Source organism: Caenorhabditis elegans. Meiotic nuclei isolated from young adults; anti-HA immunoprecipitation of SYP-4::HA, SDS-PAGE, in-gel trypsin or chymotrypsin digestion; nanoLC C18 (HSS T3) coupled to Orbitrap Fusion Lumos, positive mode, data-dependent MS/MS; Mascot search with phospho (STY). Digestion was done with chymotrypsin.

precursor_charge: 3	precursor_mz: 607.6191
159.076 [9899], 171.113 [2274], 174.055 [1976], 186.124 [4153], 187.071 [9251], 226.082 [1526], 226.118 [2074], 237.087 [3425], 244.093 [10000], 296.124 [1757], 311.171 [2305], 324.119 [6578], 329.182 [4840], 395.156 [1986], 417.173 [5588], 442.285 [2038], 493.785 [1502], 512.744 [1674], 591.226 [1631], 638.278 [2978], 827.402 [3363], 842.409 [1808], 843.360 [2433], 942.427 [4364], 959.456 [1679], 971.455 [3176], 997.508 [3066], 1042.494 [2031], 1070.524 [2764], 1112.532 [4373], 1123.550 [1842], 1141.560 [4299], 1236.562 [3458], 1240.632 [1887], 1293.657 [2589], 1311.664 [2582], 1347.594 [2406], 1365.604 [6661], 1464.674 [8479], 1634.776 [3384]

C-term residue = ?
Tryptophan, written W.

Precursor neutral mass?
It comes to 1819.835 Da, via (m/z − 1.00728) × 3.

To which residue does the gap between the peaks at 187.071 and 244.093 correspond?
Gap 57.022: glycine (G), residue mass 57.021.

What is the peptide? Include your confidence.
GEGLVEQRQADDKASW(diox)
Conf.: 90%

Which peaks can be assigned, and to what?
- y1, 237.087
- y2, 324.119
- y3, 395.156
- y5, 638.278
- y10, 1236.562
- y11, 1365.604
- y12, 1464.674
- y14, 1634.776
- b2, 187.071
- b3, 244.093
- b9, 997.508
- y11-H2O, 1347.594
- b3-H2O, 226.082
- a2, 159.076
- internal GL, 171.113

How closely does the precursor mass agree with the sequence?
Using the theoretical m/z of 607.6185, one obtains an error of +1.0 ppm.

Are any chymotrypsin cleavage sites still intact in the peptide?
1: after L4.

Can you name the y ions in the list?
y1, y2, y3, y5, y10, y11, y12 and y14.